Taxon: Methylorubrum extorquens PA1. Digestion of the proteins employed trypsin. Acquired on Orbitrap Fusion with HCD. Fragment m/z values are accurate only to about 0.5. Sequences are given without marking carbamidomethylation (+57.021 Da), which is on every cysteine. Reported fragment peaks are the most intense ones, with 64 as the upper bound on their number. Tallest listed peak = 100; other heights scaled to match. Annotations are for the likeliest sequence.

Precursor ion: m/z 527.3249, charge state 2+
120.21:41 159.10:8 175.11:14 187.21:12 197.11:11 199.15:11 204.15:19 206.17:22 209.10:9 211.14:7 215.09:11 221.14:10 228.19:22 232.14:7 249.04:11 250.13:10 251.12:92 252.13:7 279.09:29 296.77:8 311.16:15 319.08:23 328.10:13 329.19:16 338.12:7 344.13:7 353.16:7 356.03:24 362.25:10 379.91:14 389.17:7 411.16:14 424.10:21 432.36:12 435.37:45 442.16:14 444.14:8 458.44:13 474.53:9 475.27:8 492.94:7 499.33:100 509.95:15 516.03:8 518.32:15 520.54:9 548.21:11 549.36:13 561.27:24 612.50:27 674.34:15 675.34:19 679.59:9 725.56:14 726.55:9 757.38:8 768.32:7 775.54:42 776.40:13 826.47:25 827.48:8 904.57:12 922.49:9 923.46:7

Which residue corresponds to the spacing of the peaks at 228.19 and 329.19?
The peaks are 101.00 apart, matching threonine (T) with residue mass 101.05.

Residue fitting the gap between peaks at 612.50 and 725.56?
Here the gap is 113.06, a match for leucine or isoleucine (L/I) with its residue mass of 113.08.

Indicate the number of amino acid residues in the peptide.
10 residues.

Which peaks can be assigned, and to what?
175.11 [y1]; 232.14 [y2]; 499.33 [y5]; 612.50 [y6]; 725.56 [y7]; 826.47 [y8]; 228.19 [b2]; 329.19 [b3]; 442.16 [b4]; 215.09 [y2-NH3]; 211.14 [b2-NH3]; 311.16 [b3-H2O]; 518.32 [parent-H2O++]; 827.48 [y8 iso1]

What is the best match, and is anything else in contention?
LNTLLPGLGR - 0.99

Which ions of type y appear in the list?
y1, y2, y5, y6, y7 and y8.

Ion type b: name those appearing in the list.
b2, b3 and b4.

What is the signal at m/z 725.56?
What appears at m/z 725.56 is y7, namely the last 7 residues (LLPGLGR), charge 1+.

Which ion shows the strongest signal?
m/z 499.33, ion y5, the last 5 residues (PGLGR), charge 1+.